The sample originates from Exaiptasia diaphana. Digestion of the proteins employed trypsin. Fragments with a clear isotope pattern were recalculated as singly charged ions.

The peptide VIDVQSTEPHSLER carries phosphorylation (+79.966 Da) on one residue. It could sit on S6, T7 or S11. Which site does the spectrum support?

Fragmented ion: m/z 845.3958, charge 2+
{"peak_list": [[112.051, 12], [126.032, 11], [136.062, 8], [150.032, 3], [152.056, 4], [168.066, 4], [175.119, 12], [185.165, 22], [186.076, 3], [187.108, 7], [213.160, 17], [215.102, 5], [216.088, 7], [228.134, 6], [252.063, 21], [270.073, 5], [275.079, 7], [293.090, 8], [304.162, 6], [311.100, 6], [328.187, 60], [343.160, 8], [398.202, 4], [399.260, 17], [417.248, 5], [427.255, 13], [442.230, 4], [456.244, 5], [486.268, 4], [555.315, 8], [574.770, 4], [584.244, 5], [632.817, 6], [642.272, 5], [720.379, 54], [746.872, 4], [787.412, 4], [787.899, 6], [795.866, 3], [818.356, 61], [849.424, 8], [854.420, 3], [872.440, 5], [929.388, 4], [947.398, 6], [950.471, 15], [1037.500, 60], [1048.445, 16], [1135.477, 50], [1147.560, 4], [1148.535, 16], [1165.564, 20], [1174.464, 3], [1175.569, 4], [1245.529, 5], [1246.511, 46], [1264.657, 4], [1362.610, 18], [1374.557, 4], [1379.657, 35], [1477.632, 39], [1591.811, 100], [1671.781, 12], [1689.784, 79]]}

The fragment evidence, y4 at 584.244, y6 at 818.356 and y7 at 947.398, agrees with S11 but not with T7. There is a fit between y6 at 818.356, y7 at 947.398 and y8 at 1048.445 and S11, and none between y6 at 818.356, y7 at 947.398 and y8 at 1048.445 and S6. The residue carrying it is S11: VIDVQSTEPHS[+79.9663]LER.

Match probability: 0.99
Peak identities: y1 = 175.119 | a2 = 185.165 | internal DV-CO = 187.108 | b2 = 213.160 | internal DV = 215.102 | internal VQ = 228.134 | y2 = 304.162 | b3 = 328.187 | internal DVQ = 343.160 | a4 = 399.260 | y3 = 417.248 | b4 = 427.255 | internal IDVQ = 456.244 | y4-H3PO4 = 486.268 | b5 = 555.315 | y4 = 584.244 | y11-H3PO4(2+) = 632.817 | y6-H3PO4 = 720.379 | y13-H3PO4(2+) = 746.872 | y13(2+) = 795.866 | y6 = 818.356 | y7-H3PO4 = 849.424 | b8-H2O = 854.420 | b8 = 872.440 | y7-H2O = 929.388 | y7 = 947.398 | y8-H3PO4 = 950.471 | y9-H3PO4 = 1037.500 | y8 = 1048.445 | y9 = 1135.477 | y10-H3PO4 = 1165.564 | b11-H3PO4 = 1175.569 | y10-H2O = 1245.529 | y10-NH3 = 1246.511 | y11 = 1362.610 | y12-H3PO4 = 1379.657 | y12 = 1477.632 | precursor = 1689.784